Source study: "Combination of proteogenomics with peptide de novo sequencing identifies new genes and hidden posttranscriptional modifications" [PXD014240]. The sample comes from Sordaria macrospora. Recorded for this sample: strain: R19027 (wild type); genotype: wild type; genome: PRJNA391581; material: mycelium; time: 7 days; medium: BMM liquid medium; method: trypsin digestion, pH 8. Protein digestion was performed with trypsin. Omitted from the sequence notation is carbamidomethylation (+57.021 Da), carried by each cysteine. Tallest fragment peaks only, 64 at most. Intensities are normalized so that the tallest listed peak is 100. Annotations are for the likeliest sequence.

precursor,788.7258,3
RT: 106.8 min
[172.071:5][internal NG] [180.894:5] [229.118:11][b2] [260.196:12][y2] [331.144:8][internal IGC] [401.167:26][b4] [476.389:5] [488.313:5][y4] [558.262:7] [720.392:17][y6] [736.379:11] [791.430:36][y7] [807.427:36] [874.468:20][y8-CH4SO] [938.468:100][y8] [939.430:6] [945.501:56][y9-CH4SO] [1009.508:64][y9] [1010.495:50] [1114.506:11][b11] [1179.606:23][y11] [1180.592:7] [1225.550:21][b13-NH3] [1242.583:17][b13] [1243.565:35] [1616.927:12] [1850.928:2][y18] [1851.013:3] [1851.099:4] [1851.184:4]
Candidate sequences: {"LDGDIGCLVNGAGLAM[Oxidation]ATMDIIK": "80%", "LDGDIGCLVNGAGLAMATM[Oxidation]DIIK": "20%"}
Positional isomers that this scan does not fully resolve.
Protein: Succinate--CoA ligase [ADP-forming] subunit beta, mitochondrial (SMACR_00014, A0A8S8ZFW9) | Observed mass: 2363.156 Da